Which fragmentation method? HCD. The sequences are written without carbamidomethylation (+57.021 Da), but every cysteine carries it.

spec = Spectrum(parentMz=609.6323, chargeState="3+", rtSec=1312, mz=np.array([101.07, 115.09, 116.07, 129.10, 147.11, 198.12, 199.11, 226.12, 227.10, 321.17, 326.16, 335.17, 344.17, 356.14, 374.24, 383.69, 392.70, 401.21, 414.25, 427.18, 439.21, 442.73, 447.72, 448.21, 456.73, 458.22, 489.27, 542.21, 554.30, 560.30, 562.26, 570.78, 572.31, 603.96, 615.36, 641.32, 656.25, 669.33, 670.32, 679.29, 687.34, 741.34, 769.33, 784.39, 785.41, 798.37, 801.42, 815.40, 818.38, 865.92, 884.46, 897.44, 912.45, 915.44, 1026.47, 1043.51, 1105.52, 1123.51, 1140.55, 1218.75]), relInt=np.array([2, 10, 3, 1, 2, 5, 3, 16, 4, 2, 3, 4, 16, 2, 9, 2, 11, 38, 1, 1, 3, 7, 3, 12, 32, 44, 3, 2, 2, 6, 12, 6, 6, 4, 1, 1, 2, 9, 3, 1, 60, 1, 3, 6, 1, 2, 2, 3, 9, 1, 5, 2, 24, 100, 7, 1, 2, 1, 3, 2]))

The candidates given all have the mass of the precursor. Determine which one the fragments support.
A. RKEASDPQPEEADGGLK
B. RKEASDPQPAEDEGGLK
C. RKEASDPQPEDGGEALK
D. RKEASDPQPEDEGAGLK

A.

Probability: 99%
Fragment annotation:
y9: 915.44
b6: 687.34
y9 2+: 458.22
b8 2+: 456.73
b8: 912.45
b6 2+: 344.17
internal PQ: 226.12
b8-NH3 2+: 448.21
y11-NH3 2+: 562.26
b7 2+: 392.70
y4: 374.24
y8: 818.38
b6-H2O: 669.33
y10-NH3: 1026.47
b7: 784.39
y6: 560.30
b5: 572.31
y11 2+: 570.78
a8: 884.46
internal PQ-CO: 198.12
precursor-NH3 3+: 603.96
internal PE: 227.10
b6-H2O 2+: 335.17
b8-H2O 2+: 447.72
y5: 489.27
internal PE-CO: 199.11
y11: 1140.55
b6-NH3: 670.32
Q immonium: 101.07
y1: 147.11
internal PEE: 356.14
b7-H2O 2+: 383.69
internal PEEAD: 542.21
b5-H2O: 554.30
y10: 1043.51
y11-NH3: 1123.51
internal PEEA: 427.18
y1-H2O: 129.10
b3: 414.25